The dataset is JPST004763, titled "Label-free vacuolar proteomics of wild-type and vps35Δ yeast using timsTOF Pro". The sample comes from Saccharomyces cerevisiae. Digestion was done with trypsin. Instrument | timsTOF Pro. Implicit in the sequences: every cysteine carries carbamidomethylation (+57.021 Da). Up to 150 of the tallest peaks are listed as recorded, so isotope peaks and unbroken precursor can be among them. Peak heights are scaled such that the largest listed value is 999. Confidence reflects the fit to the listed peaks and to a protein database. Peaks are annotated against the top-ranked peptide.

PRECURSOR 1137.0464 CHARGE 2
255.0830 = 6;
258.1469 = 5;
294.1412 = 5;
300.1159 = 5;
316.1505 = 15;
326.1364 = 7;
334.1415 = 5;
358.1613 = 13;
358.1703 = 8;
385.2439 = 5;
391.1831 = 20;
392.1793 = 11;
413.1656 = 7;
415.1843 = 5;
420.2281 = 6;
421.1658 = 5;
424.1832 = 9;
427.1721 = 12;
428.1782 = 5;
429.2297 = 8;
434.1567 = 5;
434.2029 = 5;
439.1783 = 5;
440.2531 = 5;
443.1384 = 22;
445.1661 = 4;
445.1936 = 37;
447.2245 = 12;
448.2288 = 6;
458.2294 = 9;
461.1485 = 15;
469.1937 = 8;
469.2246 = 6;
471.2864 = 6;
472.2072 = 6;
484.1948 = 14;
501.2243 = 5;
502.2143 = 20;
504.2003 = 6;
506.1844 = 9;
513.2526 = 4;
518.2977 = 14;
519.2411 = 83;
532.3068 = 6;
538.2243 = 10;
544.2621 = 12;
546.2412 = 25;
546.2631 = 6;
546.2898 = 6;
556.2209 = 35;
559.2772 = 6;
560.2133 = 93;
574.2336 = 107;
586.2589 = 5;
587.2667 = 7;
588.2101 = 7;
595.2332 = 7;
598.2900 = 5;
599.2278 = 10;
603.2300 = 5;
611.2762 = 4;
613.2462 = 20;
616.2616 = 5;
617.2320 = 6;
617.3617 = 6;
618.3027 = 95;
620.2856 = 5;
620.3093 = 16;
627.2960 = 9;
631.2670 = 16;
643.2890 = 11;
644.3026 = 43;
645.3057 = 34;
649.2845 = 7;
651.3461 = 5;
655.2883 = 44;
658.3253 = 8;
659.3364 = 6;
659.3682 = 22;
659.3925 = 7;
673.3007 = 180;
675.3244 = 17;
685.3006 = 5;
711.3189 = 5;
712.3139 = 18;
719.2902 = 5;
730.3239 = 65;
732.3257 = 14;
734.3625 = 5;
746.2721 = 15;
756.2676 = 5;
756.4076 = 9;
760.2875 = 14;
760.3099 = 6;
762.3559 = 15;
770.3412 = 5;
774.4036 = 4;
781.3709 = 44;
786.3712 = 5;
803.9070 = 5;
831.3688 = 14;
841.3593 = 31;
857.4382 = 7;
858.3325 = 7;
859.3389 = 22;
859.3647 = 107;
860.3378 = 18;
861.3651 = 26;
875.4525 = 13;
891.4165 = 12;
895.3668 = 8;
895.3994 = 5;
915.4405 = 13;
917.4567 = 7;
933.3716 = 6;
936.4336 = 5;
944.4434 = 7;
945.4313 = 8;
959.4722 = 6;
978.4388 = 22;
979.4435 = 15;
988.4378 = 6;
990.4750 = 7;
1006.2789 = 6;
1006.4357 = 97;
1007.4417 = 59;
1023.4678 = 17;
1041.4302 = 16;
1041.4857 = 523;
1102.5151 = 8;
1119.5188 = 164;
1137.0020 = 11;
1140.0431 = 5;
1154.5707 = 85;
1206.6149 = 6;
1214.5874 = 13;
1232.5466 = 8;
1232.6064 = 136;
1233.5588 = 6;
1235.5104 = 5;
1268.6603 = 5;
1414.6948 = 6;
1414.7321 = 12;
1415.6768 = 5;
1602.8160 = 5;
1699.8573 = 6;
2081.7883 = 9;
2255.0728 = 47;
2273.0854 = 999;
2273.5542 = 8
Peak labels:
y3	391.18
y4	519.24
y5	618.30
y6	781.37
y7	944.44
y8	1041.49
y9	1154.57
y11	1414.73
y14	1699.86
b3	358.16
b4	445.19
b5	574.23
b6	673.30
b7	730.32
b8	859.36
b9	1006.44
b10	1119.52
b11	1232.61
y2-H2O	258.15
y4-H2O	501.22
y4-NH3	502.21
y8-H2O	1023.47
b5-H2O	556.22
b6-H2O	655.29
b7-H2O	712.31
b8-H2O	841.36
b9-H2O	988.44
b11-H2O	1214.59
a5	546.24
a6	645.31
a8	831.37
a9	978.44
parent	2273.09
int(SEV)	316.15
int(GEF)	334.14
int(EVGE)	415.18
int(PYY)	424.18
int(GEFI)	447.22
int(DESE)	461.15
int(GEFI) M+1	448.23
a9 M+1	979.44
b9 M+1	1007.44
Putative peptide: IDESEVGEFIIPYYVQDEK
Match probability: 99%
Close rivals: none
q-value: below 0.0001
Source protein: Dipeptidyl aminopeptidase B (DAP2, P18962)
Location: 265-283
Taxon: Saccharomyces cerevisiae
Residues whose order the peaks leave open: I1-E3, D17-K19